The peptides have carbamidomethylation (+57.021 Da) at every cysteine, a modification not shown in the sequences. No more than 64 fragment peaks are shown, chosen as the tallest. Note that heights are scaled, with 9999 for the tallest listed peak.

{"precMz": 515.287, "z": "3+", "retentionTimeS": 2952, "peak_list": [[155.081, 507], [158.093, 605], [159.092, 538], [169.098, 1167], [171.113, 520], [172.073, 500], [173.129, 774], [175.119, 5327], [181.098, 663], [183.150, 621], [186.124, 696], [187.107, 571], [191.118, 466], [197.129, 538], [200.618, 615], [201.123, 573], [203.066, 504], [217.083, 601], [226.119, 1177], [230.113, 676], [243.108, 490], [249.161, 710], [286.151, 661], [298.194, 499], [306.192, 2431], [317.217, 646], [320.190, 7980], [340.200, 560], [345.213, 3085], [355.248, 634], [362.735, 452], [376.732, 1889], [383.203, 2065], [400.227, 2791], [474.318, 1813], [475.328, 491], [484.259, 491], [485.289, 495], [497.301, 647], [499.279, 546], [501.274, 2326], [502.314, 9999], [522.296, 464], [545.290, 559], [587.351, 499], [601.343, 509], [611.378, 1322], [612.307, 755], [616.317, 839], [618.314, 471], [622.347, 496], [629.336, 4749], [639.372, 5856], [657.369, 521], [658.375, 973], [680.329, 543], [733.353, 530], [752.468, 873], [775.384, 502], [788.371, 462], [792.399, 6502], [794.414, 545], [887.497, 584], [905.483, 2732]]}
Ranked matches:
* RVVFHLYQTPQR: 99%
Mods: none; Chemical formula: C71H110N22O17; Theoretical neutral mass: 1542.8419 Da; Explained intensity: 68%; Bond coverage: 8 of 11; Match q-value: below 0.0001; Taxon: Cupriavidus metallidurans; Stretches of unproven order: R1-V3, P10-Q11
Annotated peaks: y1-NH3+ at 158.093, y1+ at 175.119, y3++ at 200.618, internal-PQ at 226.119, internal-QT at 230.113, y2-NH3+ at 286.151, b5++ at 320.190, b3+ at 355.248, b6++ at 376.732, y3-NH3+ at 383.203, y3+ at 400.227, a4+ at 474.318, b4-NH3+ at 485.289, y4+ at 501.274, b4+ at 502.314, b8++ at 522.296, a5+ at 611.378, y5-NH3+ at 612.307, b5-NH3+ at 622.347, y5+ at 629.336, b5+ at 639.372, y6+ at 792.399, y7+ at 905.483

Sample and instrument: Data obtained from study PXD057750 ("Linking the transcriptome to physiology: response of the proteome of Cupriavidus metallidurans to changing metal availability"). Sample origin: Cupriavidus metallidurans CH34. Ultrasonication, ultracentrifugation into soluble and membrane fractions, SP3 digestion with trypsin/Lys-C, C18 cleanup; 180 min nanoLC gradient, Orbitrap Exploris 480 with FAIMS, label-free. Digestion: trypsin. Fragmentation was carried out by HCD, with Orbitrap Exploris 480 as the instrument.